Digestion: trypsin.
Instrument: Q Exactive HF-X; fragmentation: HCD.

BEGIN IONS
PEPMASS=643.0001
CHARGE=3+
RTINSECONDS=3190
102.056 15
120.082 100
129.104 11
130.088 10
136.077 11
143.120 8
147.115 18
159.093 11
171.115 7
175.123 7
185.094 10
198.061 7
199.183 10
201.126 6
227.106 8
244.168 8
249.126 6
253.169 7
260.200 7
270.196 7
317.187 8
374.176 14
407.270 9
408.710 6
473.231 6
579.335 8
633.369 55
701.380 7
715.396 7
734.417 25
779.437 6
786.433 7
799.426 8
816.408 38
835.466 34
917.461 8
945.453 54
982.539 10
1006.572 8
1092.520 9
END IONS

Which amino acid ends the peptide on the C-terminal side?
Lysine [K].

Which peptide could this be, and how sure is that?
LRWSTGDEFTTPEFIK
Assignment confidence: 99%
Alternatives: none

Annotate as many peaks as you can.
102.056 = imm. E, 120.082 = imm. F, 129.104 = y1-18, 130.088 = y1-17, 147.115 = y1, 159.093 = imm. W, 227.106 = internal PE, 249.126 = internal FT, 253.169 = b2-17, 260.200 = y2, 270.196 = b2, 317.187 = y5(2+), 374.176 = internal PEF, 407.270 = y3, 408.710 = b7(2+), 473.231 = b8(2+), 633.369 = y5, 701.380 = b6, 734.417 = y6, 816.408 = b7, 835.466 = y7, 917.461 = a8, 945.453 = b8, 982.539 = y8, 1092.520 = b9

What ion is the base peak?
The ion imm. F accounts for m/z 120.082: the immonium ion of phenylalanine.